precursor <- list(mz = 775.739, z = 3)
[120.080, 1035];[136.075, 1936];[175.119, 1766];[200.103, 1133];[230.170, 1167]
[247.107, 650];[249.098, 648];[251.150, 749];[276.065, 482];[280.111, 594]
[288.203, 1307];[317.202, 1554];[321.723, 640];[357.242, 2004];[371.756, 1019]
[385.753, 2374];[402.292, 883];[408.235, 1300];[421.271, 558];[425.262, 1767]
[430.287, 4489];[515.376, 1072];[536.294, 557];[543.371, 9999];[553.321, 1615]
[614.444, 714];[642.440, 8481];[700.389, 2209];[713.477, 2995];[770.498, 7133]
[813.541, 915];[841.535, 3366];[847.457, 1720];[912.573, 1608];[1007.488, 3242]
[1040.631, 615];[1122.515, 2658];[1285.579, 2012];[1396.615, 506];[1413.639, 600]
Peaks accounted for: 175.119 [y1], 288.203 [y2], 425.262 [y3], 553.321 [y4], 700.389 [y5], 847.457 [y6], 1007.488 [y7], 1122.515 [y8], 1285.579 [y9], 1413.639 [y10], 317.202 [b1], 430.287 [b2], 543.371 [b3], 642.440 [b4], 713.477 [b5], 770.498 [b6], 841.535 [b7], 912.573 [b8], 1040.631 [b9], 408.235 [y3-NH3], 536.294 [y4-NH3], 1396.615 [y10-NH3], 402.292 [a2], 515.376 [a3], 614.444 [a4], 813.541 [a7], 200.103 [int AQ], 251.150 [int HL], 276.065 [int DC[Carbamidomethyl]], 120.080 [immonium F], 136.075 [immonium Y], 230.170 [cleaved tag]
Candidate sequences:
  [TMT6plex]-SLLVAGAAQYDC[Carbamidomethyl]FFQHLR: high, 99%
Modifications: a TMT 6/10/11-plex tag on the N-terminus and carbamidomethylation on C12
Formula: C103[13C]4H162N27[15N]O28S
Bond coverage: 17 of 17
Protein: CLIP-associating protein 2 (Clasp2, Q99JD4)
Order not fixed by the main ion series: none

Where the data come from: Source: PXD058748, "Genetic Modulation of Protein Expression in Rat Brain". Source species: Rattus norvegicus. enzyme=trypsin. Instrument: Orbitrap Fusion, HCD.